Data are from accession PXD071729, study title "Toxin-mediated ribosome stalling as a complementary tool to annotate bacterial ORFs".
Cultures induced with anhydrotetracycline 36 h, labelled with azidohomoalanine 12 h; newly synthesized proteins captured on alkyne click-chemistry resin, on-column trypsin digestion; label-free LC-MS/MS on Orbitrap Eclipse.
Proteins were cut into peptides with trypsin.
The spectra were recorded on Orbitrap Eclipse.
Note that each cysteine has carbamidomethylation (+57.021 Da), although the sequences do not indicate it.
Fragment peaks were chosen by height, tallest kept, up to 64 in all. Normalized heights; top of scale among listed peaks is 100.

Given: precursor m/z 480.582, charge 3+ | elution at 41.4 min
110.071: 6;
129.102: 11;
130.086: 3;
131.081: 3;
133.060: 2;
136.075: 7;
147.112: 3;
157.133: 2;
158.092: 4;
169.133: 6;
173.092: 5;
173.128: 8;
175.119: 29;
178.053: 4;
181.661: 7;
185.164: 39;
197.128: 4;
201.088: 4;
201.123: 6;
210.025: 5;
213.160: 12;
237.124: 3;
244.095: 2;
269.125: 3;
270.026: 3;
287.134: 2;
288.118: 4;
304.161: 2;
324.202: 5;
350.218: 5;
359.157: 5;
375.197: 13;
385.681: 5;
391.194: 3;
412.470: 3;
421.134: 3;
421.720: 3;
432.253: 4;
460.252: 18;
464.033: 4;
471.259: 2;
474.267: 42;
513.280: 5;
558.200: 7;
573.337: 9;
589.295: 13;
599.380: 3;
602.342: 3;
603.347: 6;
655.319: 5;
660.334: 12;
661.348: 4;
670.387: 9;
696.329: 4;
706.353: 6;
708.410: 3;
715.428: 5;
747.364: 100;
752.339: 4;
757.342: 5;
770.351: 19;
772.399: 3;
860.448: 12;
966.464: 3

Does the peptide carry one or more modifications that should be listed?
Yes, namely oxidation on M6.

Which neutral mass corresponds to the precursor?
It is 1438.724 Da, since (m/z − 1.00728) × 3 gives that value.

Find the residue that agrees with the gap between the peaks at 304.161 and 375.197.
The observed gap, 71.036, agrees with the residue mass of alanine (A), 71.037.

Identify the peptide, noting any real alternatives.
VIHTGM(ox)DPVVAER, 0.99

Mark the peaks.
* 110.071 = immonium H
* 158.092 = y1-NH3
* 175.119 = y1
* 185.164 = a2
* 213.160 = b2
* 287.134 = y2-NH3
* 304.161 = y2
* 350.218 = b3
* 375.197 = y3
* 385.681 = b7++
* 474.267 = y4
* 573.337 = y5
* 655.319 = b6
* 670.387 = y6
* 706.353 = b7-CH4SO
* 752.339 = b7-H2O
* 770.351 = b7
* 966.464 = b9
Apparently also in the isolation window: VLSAEAVDR/2 at m/z 480.26, with y4 460.252, y5 589.295, y6 660.334, y7 747.364, y8 860.448